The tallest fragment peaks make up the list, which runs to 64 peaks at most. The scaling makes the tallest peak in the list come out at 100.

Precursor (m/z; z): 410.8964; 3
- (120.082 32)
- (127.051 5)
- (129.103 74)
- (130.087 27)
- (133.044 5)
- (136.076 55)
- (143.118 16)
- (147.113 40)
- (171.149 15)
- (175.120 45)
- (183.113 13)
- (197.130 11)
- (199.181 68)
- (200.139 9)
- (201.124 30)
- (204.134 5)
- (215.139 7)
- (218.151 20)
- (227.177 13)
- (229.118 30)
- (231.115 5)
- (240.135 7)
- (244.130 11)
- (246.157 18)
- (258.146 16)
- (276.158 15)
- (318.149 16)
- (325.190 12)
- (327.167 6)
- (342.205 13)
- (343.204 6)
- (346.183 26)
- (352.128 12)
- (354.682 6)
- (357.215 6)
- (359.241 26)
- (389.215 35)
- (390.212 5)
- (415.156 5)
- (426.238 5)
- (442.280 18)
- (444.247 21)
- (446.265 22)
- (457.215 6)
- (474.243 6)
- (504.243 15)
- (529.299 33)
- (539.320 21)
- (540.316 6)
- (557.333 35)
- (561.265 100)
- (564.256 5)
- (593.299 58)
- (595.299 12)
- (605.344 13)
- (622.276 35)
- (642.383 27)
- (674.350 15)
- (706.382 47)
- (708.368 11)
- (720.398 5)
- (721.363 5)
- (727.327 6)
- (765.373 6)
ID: DKVTILGDGNAK
Assignment confidence: almost certain
Other contenders: none found
Modified residues: none
Chemical formula: C52H91N15O19
Precursor error: +4.7 ppm
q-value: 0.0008
Neutral mass: 1229.667 Da
What each peak is:
- (120.082 32) <unknown>
- (127.051 5) <unknown>
- (129.103 74) <y1-H2O>
- (130.087 27) <y1-NH3>
- (133.044 5) <unknown>
- (136.076 55) <unknown>
- (143.118 16) <unknown>
- (147.113 40) <y1>
- (171.149 15) <unknown>
- (175.120 45) <unknown>
- (183.113 13) <unknown>
- (197.130 11) <unknown>
- (199.181 68) <unknown>
- (200.139 9) <y2-H2O>
- (201.124 30) <y2-NH3>
- (204.134 5) <unknown>
- (215.139 7) <unknown>
- (218.151 20) <y2>
- (227.177 13) <unknown>
- (229.118 30) <unknown>
- (231.115 5) <unknown>
- (240.135 7) <unknown>
- (244.130 11) <b2>
- (246.157 18) <unknown>
- (258.146 16) <unknown>
- (276.158 15) <unknown>
- (318.149 16) <unknown>
- (325.190 12) <b3-H2O>
- (327.167 6) <unknown>
- (342.205 13) <unknown>
- (343.204 6) <unknown>
- (346.183 26) <unknown>
- (352.128 12) <unknown>
- (354.682 6) <unknown>
- (357.215 6) <unknown>
- (359.241 26) <unknown>
- (389.215 35) <y4>
- (390.212 5) <unknown>
- (415.156 5) <unknown>
- (426.238 5) <b4-H2O>
- (442.280 18) <unknown>
- (444.247 21) <b4>
- (446.265 22) <unknown>
- (457.215 6) <unknown>
- (474.243 6) <unknown>
- (504.243 15) <y5>
- (529.299 33) <unknown>
- (539.320 21) <b5-H2O>
- (540.316 6) <unknown>
- (557.333 35) <b5>
- (561.265 100) <y6>
- (564.256 5) <unknown>
- (593.299 58) <unknown>
- (595.299 12) <unknown>
- (605.344 13) <unknown>
- (622.276 35) <unknown>
- (642.383 27) <unknown>
- (674.350 15) <y7>
- (706.382 47) <unknown>
- (708.368 11) <unknown>
- (720.398 5) <unknown>
- (721.363 5) <unknown>
- (727.327 6) <unknown>
- (765.373 6) <unknown>

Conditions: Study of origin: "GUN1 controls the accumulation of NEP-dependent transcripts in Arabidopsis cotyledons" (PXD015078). The biological source of the sample is Arabidopsis thaliana. The sample: strain: Col-0; genotype: wild type; material: seedlings (cotyledons); treatment: none (no lincomycin); time: 6 days after sowing; extract: soluble protein fraction. Digested with trypsin. Instrument = Q Exactive.